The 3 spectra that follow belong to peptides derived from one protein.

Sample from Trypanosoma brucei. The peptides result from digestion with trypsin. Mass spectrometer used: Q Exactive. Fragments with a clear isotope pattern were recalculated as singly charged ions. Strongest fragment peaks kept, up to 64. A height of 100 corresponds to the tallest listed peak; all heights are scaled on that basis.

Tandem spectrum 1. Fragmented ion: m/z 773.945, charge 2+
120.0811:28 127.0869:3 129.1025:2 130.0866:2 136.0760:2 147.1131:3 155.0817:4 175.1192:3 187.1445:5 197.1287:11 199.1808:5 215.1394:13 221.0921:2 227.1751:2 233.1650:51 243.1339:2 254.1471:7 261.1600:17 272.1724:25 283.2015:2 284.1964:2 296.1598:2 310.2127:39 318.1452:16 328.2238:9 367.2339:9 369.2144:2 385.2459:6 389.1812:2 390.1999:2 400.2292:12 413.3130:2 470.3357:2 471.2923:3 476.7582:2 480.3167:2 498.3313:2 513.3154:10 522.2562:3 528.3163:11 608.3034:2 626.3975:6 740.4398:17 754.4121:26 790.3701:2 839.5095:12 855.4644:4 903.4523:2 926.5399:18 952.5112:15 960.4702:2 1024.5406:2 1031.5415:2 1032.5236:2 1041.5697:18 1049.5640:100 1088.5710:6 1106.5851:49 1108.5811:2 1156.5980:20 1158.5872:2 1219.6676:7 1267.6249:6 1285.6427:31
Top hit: LTLLGPPTPEGPNLK (0.99)
Interpreted peaks: y1 147.1131; y4 471.2923; y5 528.3163; y7 754.4121; y8 855.4644; y9 952.5112; y9++ 476.7582; y10 1049.5640; y11 1106.5851; y12 1219.6676; b2 215.1394; b3 328.2238; b5 498.3313; y1-H2O 129.1025; y1-NH3 130.0866; y10-H2O 1031.5415; y11-H2O 1088.5710; b2-H2O 197.1287; b3-H2O 310.2127; b5-H2O 480.3167; a2 187.1445; a5 470.3357; int GP-CO 127.0869; int GP 155.0817; int LL-CO 199.1808; int LL 227.1751; int LLG 284.1964; int PPT 296.1598; int TLLG 385.2459; int PPTPE 522.2562; int PEGPNL 608.3034

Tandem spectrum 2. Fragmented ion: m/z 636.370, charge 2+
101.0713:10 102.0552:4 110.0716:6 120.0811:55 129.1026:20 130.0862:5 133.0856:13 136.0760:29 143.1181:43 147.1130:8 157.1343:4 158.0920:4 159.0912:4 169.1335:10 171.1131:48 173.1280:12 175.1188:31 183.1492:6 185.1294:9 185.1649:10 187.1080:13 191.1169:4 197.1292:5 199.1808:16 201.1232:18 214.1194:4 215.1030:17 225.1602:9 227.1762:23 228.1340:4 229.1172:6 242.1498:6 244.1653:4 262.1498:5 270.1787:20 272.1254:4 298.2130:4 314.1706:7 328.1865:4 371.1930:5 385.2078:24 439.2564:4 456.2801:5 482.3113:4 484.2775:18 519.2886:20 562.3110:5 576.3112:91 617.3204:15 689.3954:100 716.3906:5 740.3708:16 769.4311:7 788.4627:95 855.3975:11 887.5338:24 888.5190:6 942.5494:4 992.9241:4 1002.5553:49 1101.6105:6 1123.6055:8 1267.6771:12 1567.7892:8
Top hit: GIVDVVIGGSSLR (0.99)
Interpreted peaks: y1 175.1188; y5 519.2886; y6 576.3112; y7 689.3954; y8 788.4627; y9 887.5338; y10 1002.5553; b2 171.1131; b3 270.1787; b4 385.2078; b5 484.2775; y1-NH3 158.0920; a2 143.1181; a5 456.2801; int SL-CO 173.1280; int VD-CO 187.1080; int SL 201.1232; int VD 215.1030; int IGG 228.1340; int VDV 314.1706; int IVD 328.1865

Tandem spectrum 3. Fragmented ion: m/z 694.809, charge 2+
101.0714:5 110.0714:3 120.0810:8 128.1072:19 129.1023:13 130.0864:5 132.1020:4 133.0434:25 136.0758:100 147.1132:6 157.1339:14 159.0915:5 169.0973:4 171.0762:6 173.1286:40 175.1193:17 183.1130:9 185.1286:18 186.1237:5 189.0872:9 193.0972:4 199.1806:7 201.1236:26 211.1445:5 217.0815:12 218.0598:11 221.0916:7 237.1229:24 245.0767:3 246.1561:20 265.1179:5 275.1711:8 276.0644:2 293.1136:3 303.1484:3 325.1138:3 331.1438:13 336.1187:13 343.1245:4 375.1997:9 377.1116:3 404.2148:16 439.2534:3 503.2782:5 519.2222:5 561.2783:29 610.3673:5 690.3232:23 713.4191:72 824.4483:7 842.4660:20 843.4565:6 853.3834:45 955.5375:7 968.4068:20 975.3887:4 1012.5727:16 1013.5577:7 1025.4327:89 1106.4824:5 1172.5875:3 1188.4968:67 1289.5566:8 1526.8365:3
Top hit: VTYGDYEWEAR (0.99)
Interpreted peaks: y1 175.1193; y2 246.1561; y3 375.1997; y4 561.2783; y5 690.3232; y6 853.3834; y7 968.4068; y8 1025.4327; y9 1188.4968; b2 201.1236; b2-H2O 183.1130; a2 173.1286; int YG-CO 193.0972; int YG 221.0916; int TY-CO 237.1229; int TY 265.1179; int YE 293.1136; int YGD 336.1187; imm. Y 136.0758; imm. W 159.0915

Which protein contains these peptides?
Uncharacterized protein (Tb11.01.5780, Q382B8).

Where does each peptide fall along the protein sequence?
LTLLGPPTPEGPNLK (14-28), VTYGDYEWEAR (397-407), GIVDVVIGGSSLR (533-545).

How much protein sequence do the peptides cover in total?
Coverage by residue: 39 of 924 (4%).